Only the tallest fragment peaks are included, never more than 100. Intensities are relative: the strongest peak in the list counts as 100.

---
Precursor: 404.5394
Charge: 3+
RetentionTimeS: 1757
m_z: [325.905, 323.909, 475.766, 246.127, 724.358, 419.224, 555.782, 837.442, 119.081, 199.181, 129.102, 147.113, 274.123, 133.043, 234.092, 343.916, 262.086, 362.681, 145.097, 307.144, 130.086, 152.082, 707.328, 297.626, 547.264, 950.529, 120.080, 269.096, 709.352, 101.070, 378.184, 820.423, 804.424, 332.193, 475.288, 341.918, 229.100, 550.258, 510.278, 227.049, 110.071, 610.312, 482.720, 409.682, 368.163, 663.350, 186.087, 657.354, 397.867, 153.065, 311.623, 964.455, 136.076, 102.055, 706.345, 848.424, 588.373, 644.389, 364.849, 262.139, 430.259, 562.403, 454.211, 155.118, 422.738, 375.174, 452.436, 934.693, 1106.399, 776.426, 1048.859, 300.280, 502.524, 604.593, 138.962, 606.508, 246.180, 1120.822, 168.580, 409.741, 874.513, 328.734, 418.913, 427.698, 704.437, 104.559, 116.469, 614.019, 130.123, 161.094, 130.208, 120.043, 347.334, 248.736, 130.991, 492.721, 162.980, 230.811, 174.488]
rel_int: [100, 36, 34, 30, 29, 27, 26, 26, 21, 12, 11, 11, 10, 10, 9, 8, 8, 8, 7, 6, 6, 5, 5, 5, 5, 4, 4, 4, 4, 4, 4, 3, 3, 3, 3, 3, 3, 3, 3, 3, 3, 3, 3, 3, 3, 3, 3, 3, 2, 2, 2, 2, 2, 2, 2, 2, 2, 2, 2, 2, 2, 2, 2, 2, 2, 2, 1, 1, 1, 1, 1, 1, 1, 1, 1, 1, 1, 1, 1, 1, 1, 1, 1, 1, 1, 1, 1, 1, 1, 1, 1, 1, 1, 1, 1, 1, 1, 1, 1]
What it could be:
* TC[+57.0215]LINRFC[+57.0215]K (very high)
Modified residues: carbamidomethylation on C2 and carbamidomethylation on C8 | Formula: C51H86N16O14S2 | Calculated mass: 1210.5951 Da | Precursor error: +1.1 ppm | Intensity explained: 39% | Protein match: Ras-related protein Rab-34 (RAB34, Q9BZG1) | Position in protein: 66-74 | Neutral mass: 1210.596 Da | Residues the ladder does not order: none
What each peak is:
120.080 → F immonium
129.102 → y1-H2O+
130.086 → y1-NH3+
133.043 → C(cam) immonium
147.113 → y1+
234.092 → a2+
262.086 → b2+
307.144 → y2+
362.681 → y5++
375.174 → b3+
419.224 → y6++
454.211 → y3+
475.766 → y7++
547.264 → y8-NH3++
555.782 → y8++
610.312 → y4+
707.328 → y5-NH3+
724.358 → y5+
837.442 → y6+
950.529 → y7+

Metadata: Sample organism: Homo sapiens. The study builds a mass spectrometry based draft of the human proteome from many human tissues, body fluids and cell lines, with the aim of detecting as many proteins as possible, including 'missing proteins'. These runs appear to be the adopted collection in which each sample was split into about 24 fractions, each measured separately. Digestion was done with trypsin. The peptide ions were fragmented by HCD.